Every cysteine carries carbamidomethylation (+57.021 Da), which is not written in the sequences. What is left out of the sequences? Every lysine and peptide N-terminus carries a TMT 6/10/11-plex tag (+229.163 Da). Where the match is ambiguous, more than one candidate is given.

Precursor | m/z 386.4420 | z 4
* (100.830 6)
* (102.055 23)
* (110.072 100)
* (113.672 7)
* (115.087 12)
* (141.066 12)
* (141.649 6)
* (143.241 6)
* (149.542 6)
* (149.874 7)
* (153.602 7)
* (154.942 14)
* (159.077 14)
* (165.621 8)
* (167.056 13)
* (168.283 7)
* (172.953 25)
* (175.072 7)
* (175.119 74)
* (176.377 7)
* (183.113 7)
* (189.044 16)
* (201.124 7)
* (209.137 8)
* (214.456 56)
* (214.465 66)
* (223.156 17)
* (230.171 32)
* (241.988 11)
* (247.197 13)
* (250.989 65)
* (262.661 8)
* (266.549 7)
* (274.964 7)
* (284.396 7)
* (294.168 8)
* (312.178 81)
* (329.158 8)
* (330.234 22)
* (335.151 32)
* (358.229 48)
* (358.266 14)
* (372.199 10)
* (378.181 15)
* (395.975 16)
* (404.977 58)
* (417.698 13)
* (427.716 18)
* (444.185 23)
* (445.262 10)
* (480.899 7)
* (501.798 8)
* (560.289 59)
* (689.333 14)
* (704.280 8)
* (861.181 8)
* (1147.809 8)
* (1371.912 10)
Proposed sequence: QSDEVGDRDHR, probability 99%
Intensity explained: 45%
Protein match: Alpha-taxilin (TXLNA, P40222)
Residues: 147-157
Taxon: Homo sapiens
Labelled peaks: 102.055 [immonium E], 110.072 [immonium H], 175.119 [y1], 230.171 [tag ion], 294.168 [y2-H2O], 312.178 [y2], 329.158 [internal-GDR], 330.234 [a1], 358.229 [b1], 378.181 [y6(2+)], 427.716 [y7(2+)], 444.185 [internal-GDRD], 445.262 [b2], 560.289 [b3], 689.333 [b4]

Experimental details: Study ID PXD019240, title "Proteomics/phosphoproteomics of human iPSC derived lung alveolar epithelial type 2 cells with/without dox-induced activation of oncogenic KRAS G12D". Derived from Homo sapiens. Sample details: strain: iPSC line with NKX2-1 GFP and SFTPC tdTomato reporters; material: iPSC-derived alveolar epithelial type 2 cells; genotype: doxycycline-inducible KRAS G12D in AAVS1; extract: whole proteome; tmt mix: doxycycline vs vehicle. Protease for the digest: trypsin. Spectrometer: Q Exactive HF-X. These are deconvoluted peaks, so an ion of higher charge, the precursor included, can appear at its 1+ m/z.